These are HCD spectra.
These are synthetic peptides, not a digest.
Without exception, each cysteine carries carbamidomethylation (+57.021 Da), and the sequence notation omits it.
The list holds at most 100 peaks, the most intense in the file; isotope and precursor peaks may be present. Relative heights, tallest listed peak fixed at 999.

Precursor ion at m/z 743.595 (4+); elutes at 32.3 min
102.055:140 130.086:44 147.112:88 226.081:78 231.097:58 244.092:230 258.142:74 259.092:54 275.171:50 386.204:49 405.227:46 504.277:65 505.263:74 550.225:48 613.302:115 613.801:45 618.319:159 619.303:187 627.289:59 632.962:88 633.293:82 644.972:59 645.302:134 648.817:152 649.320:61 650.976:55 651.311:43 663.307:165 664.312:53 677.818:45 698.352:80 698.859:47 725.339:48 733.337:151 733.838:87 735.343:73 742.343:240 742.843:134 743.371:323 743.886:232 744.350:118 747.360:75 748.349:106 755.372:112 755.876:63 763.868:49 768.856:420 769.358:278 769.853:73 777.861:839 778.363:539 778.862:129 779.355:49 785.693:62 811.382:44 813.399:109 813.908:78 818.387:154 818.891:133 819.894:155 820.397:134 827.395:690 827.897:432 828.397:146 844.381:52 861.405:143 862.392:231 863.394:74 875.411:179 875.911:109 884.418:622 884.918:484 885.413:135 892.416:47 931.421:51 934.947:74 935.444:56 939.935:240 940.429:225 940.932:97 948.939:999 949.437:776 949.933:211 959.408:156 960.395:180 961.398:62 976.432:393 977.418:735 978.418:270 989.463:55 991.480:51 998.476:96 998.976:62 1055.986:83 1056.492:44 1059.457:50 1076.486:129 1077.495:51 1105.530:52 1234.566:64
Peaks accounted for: 147.112 -> y1 +K, 275.171 -> y2 +Q, 504.277 -> y4 +TQ, 618.319 -> y5 +N, 747.360 -> y6 +E, 976.432 -> y8 +DN, 259.092 -> b2 +EE, 550.225 -> b5 +PGH, 663.307 -> b6 +I, 861.405 -> b8 +PT, 989.463 -> b9 +Q, 613.302 -> b11(2+) +HV, 677.818 -> b12(2+) +E, 777.861 -> b14(2+) +EA, 827.395 -> b15(2+) +V, 884.418 -> b16(2+) +N, 948.939 -> b17(2+) +E, 632.962 -> b17(3+), 998.476 -> b18(2+) +V, 1055.986 -> b19(2+) +D, 130.086 -> y1-17, 258.142 -> y2-17, 386.204 -> y3-17, 844.381 -> y7-17, 959.408 -> y8-17, 645.302 -> b6-18, 733.337 -> b13-18(2+), 768.856 -> b14-18(2+), 818.387 -> b15-18(2+), 875.411 -> b16-18(2+), 939.935 -> b17-18(2+), 102.055 -> a1, 231.097 -> a2, 226.081 -> int NE-18, 244.092 -> int NE, 405.227 -> int PGHI, 613.801 -> b11(2+) isotope, 633.293 -> b17(3+) isotope, 664.312 -> b6 isotope, 733.838 -> b13-18(2+) isotope, 769.358 -> b14-18(2+) isotope, 769.853 -> b14-18(2+) 2nd isotope, 778.363 -> b14(2+) isotope, 778.862 -> b14(2+) 2nd isotope, 818.891 -> b15-18(2+) isotope, 827.897 -> b15(2+) isotope, 828.397 -> b15(2+) 2nd isotope, 875.911 -> b16-18(2+) isotope, 884.918 -> b16(2+) isotope, 885.413 -> b16(2+) 2nd isotope, 940.429 -> b17-18(2+) isotope, 940.932 -> b17-18(2+) 2nd isotope, 949.437 -> b17(2+) isotope, 949.933 -> b17(2+) 2nd isotope, 998.976 -> b18(2+) isotope, 1056.492 -> b19(2+) isotope
Rank 1: EEPGHIPTQHVEEAVNEVDNENTQQK - 99%
Chemical formula: C123H191N37O49
Theoretical neutral mass: 2970.3591 Da
Bond coverage: 18 of 25
Measured neutral mass: 2970.351 Da